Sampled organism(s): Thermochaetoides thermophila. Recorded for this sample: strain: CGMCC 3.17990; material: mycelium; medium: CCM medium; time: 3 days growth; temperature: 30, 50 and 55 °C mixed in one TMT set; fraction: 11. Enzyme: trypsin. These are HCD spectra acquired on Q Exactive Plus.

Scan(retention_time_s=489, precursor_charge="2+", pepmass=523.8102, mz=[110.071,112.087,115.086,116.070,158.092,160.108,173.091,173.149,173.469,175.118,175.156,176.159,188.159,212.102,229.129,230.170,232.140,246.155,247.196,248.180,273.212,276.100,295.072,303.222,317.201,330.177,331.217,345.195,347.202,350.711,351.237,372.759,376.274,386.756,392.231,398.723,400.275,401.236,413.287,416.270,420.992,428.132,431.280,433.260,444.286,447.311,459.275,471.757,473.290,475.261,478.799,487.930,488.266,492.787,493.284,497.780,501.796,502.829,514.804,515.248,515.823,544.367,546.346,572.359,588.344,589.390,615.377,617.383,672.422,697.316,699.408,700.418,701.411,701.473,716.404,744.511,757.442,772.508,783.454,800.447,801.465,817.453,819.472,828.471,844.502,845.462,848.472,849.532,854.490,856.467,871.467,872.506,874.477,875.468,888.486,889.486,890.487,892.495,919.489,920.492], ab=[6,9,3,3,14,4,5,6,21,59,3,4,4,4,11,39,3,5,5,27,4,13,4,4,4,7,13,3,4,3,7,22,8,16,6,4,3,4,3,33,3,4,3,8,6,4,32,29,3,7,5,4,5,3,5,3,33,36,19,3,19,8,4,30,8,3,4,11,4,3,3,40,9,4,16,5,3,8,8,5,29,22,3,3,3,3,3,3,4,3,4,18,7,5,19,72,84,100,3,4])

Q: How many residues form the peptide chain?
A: Residues: 7.

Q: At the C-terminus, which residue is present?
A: R, arginine.

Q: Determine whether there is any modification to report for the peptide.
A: Yes. To be listed: a TMT 6/10/11-plex tag on the N-terminus.

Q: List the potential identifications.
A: (tmt)-TQIQTAR (prob. 99%)

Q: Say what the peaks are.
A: 112.087 imm. R-NH3 | 158.092 y1-NH3 | 175.118 y1 | 229.129 y2-NH3 | 230.170 intact tag | 246.155 y2 | 303.222 a1 | 330.177 y3-NH3 | 331.217 b1 | 347.202 y3 | 431.280 a2 | 459.275 b2 | 475.261 y4 | 514.804 precursor-H2O 2+ | 544.367 a3 | 572.359 b3 | 588.344 y5 | 672.422 a4 | 700.418 b4 | 716.404 y6 | 783.454 b5-H2O | 801.465 b5 | 844.502 a6 | 854.490 b6-H2O | 872.506 b6

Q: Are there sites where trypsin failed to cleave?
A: Zero.